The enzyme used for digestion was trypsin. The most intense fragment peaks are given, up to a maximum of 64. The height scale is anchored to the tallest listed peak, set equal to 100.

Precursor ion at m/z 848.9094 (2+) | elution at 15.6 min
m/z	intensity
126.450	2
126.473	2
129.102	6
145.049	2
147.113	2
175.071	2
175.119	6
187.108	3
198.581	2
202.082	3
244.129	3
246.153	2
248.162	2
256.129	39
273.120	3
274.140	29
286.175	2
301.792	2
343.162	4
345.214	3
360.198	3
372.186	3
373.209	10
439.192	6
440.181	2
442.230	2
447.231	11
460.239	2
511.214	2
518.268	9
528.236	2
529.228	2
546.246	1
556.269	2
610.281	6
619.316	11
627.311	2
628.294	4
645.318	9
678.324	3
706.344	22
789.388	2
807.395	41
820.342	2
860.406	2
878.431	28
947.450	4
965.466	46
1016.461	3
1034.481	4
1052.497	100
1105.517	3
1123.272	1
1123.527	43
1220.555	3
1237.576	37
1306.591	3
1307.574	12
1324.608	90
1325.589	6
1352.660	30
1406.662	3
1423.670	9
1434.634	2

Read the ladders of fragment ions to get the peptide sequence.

With a charge of 2+, the precursor at m/z 848.9094 amounts to 1695.804 Da as a neutral molecule.

y series, read from the C-terminus, beginning at water plus a proton (19.018):
y1 175.119: +156.101 = R
y2 246.153: +71.034 = A
y3 360.198: +114.045 = N
y4 447.231: +87.033 = S
y5 518.268: +71.037 = A
y6 619.316: +101.048 = T
y7 706.344: +87.028 = S
y8 807.395: +101.051 = T
y9 878.431: +71.036 = A
y10 965.466: +87.035 = S
y11 1052.497: +87.031 = S
y12 1123.527: +71.030 = A
y13 1237.576: +114.049 = N
y14 1324.608: +87.032 = S
y15 1423.670: +99.062 = V
From the last y ion to the intact peptide (MH+): 273.14 = a gap, not read here

In the b series, reading runs from the N-terminus and begins at a proton (1.007):
b2 175.071: +174.064 = maybe S + S
b3 274.140: +99.069 = V
b4 373.209: +99.069 = V
b5 460.239: +87.030 = S
b7 645.318: +185.079 = a gap that may be A + N, or G + Q (this step gives no order)

From these steps alone: {174.064}VVSNASSATSTASNAR.

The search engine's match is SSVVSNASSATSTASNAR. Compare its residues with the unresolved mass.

SS accounts for the 174.064 gap (calc. 174.064).
The whole peptide comes to 1695.802 Da, against 1695.804 measured.

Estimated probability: 0.99
Interpreted peaks: 175.071 b2 | 175.119 y1 | 187.108 internal SV | 202.082 internal SN | 246.153 y2 | 256.129 b3-18 | 273.120 internal SNA | 274.140 b3 | 286.175 internal SVV | 345.214 a4 | 360.198 y3 | 372.186 internal VSNA | 373.209 b4 | 442.230 b5-18 | 447.231 y4 | 460.239 b5 | 518.268 y5 | 556.269 b6-18 | 610.281 y13-18^2 | 619.316 y6 | 627.311 b7-18 | 628.294 b7-17 | 645.318 b7 | 706.344 y7 | 789.388 y8-18 | 807.395 y8 | 878.431 y9 | 947.450 y10-18 | 965.466 y10 | 1034.481 y11-18 | 1052.497 y11 | 1105.517 y12-18 | 1123.527 y12 | 1220.555 y13-17 | 1237.576 y13 | 1306.591 y14-18 | 1307.574 y14-17 | 1324.608 y14 | 1406.662 y15-17 | 1423.670 y15 | 1434.634 b16-17